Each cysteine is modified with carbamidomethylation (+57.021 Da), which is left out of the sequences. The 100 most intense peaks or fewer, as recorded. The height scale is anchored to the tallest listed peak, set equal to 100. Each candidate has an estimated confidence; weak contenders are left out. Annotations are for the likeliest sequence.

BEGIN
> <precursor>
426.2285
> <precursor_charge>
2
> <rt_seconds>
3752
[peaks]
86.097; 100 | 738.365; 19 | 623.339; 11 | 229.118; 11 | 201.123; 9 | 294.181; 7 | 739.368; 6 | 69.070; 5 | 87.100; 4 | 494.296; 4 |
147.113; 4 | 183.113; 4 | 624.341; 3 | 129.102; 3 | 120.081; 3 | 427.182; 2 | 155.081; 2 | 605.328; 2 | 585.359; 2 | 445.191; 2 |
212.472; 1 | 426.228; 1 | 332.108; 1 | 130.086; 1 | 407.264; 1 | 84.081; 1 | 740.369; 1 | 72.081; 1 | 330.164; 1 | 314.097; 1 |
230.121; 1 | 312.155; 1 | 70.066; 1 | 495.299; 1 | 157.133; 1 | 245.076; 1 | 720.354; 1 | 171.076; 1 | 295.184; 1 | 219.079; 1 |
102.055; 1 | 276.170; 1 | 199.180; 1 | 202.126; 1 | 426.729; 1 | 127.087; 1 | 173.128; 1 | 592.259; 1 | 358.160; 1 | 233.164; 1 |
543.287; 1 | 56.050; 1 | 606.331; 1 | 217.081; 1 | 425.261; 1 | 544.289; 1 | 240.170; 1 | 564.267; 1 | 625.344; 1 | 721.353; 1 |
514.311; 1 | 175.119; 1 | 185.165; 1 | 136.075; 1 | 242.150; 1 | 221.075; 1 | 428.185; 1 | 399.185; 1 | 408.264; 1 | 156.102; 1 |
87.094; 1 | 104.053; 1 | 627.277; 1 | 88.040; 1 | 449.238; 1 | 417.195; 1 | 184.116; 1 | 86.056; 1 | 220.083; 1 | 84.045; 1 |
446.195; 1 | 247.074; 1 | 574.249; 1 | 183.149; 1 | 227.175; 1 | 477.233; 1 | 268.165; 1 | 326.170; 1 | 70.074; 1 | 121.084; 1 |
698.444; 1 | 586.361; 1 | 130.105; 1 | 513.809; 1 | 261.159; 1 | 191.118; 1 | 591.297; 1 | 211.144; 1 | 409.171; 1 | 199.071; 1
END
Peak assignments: Imm-L/I at 86.097 | y6 at 738.365 | y5 at 623.339 | b2 at 229.118 | a2 at 201.123 | y2 at 294.181 | y6 iso1 at 739.368 | Imm-L/I iso1 at 87.100 | y4 at 494.296 | y1 at 147.113 | y5 iso1 at 624.341 | y1-H2O at 129.102 | Imm-F at 120.081 | y5-H2O at 605.328 | b4 at 445.191 | parent(2+) at 426.228 | int DES at 332.108 | y1-NH3 at 130.086 | y3 at 407.264 | Imm-K-NH3 at 84.081 | y6 iso2 at 740.369 | a3 at 330.164 | int DES-H2O at 314.097 | b2 iso1 at 230.121 | y4 iso1 at 495.299 | int DE at 245.076 | y6-H2O at 720.354 | y2 iso1 at 295.184 | Imm-E at 102.055 | y2-H2O at 276.170 | a2 iso1 at 202.126 | parent(2+) iso1 at 426.729 | b3 at 358.160 | int LF-CO at 233.164 | y5-H2O iso1 at 606.331 | int ES at 217.081 | y5 iso2 at 625.344 | y6-H2O iso1 at 721.353 | y3 iso1 at 408.264 | Imm-D at 88.040 | a4 at 417.195 | Imm-E-H2O at 84.045 | b4 iso1 at 446.195 | int ESLF at 477.233 | Imm-F iso1 at 121.084 | y1-H2O iso1 at 130.105 | int LF at 261.159 | int ES-H2O at 199.071
Rank 1: IDESLFK [0.99]
Formula: C39H62N8O13; Monoisotopic mass: 850.4436 Da; Precursor error: -1.4 ppm; Intensity explained: 86%; Bond coverage: 6 of 6; Taxon: Cryptococcus neoformans; Measured neutral mass: 850.442 Da; Order not fixed by the main ion series: none

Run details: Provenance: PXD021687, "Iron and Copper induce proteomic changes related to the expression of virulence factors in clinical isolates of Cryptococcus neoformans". The sample derives from Cryptococcus neoformans VNI. Sample details: strain: clinical isolate 2807 (VNI); material: cytoplasmic protein extract of yeast cells; medium: minimal medium. Protease for the digest: trypsin. Which instrument? Q Exactive HF.